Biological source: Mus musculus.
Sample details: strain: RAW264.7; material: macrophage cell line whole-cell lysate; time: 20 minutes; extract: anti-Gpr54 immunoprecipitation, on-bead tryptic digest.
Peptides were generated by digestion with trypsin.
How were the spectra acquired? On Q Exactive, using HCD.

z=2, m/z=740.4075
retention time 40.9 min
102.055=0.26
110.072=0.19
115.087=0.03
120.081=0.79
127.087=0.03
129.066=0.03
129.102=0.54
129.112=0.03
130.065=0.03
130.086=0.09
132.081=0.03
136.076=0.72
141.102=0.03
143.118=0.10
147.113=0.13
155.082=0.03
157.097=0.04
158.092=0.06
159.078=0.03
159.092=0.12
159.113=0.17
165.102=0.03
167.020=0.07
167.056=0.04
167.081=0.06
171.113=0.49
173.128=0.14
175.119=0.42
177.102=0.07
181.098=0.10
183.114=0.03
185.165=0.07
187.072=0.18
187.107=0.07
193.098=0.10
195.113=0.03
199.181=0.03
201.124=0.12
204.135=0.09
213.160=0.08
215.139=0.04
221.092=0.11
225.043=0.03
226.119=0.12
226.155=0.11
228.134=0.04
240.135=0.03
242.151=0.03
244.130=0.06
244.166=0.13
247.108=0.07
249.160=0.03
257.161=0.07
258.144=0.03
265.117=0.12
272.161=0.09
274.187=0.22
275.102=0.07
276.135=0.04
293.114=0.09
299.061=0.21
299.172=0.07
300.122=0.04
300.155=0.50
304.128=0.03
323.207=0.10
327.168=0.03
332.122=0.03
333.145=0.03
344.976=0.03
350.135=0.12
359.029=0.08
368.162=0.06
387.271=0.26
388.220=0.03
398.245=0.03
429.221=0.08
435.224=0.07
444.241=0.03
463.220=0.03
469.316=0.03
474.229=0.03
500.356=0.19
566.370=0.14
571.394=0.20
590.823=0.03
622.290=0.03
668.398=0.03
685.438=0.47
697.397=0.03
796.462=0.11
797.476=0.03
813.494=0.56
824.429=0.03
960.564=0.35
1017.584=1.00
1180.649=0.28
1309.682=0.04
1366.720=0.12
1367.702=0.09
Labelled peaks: 175.119 -> y1 +R, 274.187 -> y2 +V, 387.271 -> y3 +I, 500.356 -> y4 +L, 571.394 -> y5 +A, 685.438 -> y6 +N, 813.494 -> y7 +Q, 960.564 -> y8 +F, 1017.584 -> y9 +G, 1180.649 -> y10 +Y, 590.823 -> y10++, 1309.682 -> y11 +E, 1366.720 -> y12 +G, 171.113 -> b2 +LG, 300.155 -> b3 +E, 463.220 -> b4 +Y, 158.092 -> y1-NH3, 257.161 -> y2-NH3, 796.462 -> y7-NH3, 143.118 -> a2, 272.161 -> a3, 435.224 -> a4, 159.078 -> internal GE-CO, 185.165 -> internal IV-CO, 187.072 -> internal GE, 193.098 -> internal YG-CO, 213.160 -> internal IV, 221.092 -> internal YG, 265.117 -> internal EY-CO, 275.102 -> internal EY-H2O, 276.135 -> internal FQ, 293.114 -> internal EY, 299.172 -> internal NAL, 332.122 -> internal GEY-H2O, 350.135 -> internal GEY, 368.162 -> internal YGF, 102.055 -> immonium E, 120.081 -> immonium F, 129.112 -> immonium R, 136.076 -> immonium Y
Interpretation: LGEYGFQNALIVR
Certainty: very strong
Mods: none | Calculated mass: 1478.7882 Da | Matched intensity: 67% | Precursor neutral mass: 1478.800 Da | Order taken from the database: none